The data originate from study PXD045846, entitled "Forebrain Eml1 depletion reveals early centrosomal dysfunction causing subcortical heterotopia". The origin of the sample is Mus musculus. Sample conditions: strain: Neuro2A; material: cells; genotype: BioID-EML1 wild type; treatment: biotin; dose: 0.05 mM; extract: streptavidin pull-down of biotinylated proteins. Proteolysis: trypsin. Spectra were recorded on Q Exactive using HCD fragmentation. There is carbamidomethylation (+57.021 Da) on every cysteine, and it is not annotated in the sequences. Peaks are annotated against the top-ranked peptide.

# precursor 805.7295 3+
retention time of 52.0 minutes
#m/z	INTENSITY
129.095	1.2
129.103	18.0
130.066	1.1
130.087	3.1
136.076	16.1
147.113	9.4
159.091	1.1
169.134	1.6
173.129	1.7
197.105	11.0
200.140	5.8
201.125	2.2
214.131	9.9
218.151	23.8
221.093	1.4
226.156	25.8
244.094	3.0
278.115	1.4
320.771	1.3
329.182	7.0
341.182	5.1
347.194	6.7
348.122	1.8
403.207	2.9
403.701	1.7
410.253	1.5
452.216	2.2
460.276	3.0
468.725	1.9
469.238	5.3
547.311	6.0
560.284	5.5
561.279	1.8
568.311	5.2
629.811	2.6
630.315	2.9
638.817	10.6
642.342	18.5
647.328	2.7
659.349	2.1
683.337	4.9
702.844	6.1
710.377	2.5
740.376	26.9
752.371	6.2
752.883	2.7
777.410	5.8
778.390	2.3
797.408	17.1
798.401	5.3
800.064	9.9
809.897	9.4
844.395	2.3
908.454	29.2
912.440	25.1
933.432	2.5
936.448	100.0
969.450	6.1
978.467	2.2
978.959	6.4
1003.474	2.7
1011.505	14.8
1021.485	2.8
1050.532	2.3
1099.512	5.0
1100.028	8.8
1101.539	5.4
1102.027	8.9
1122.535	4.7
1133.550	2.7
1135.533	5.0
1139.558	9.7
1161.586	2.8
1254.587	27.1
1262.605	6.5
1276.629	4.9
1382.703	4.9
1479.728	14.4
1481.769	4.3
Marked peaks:
y1-H2O: 129.103
y1-NH3: 130.087
imm Y: 136.076
y1: 147.113
b2-NH3: 197.105
y2-H2O: 200.140
y2-NH3: 201.125
b2: 214.131
y2: 218.151
int. PK: 226.156
int. DQ: 244.094
y3-H2O: 329.182
int. PKD: 341.182
y3: 347.194
b7^2+: 403.207
b4: 410.253
y4: 460.276
b8^2+: 468.725
y5: 547.311
y10-H2O^2+: 561.279
int. PKDQV: 568.311
b11-H2O^2+: 629.811
b11-H2O^2+ isotope: 630.315
b11^2+: 638.817
b6: 642.342
y12-NH3^2+: 683.337
b12^2+: 702.844
y6: 710.377
y13^2+: 740.376
b13^2+: 752.371
y7: 797.408
precursor-NH3^3+: 800.064
b14^2+: 809.897
b15-H2O^2+: 844.395
a8: 908.454
y8: 912.440
b8: 936.448
b17-H2O^2+: 969.450
b17^2+: 978.467
y17^2+: 1003.474
y9: 1011.505
b19^2+: 1099.512
y19^2+: 1101.539
y10-NH3: 1122.535
y10: 1139.558
b10: 1161.586
y11: 1254.587
b11: 1276.629
y12: 1382.703
y13: 1479.728
Assignment: GRPVTMYMPKDQVDSYSLEAK
Est. probability: 0.99
Calculated monoisotopic mass: 2414.1610 Da; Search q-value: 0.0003; From protein: Echinoderm microtubule-associated protein-like 1 (Eml1, Q05BC3)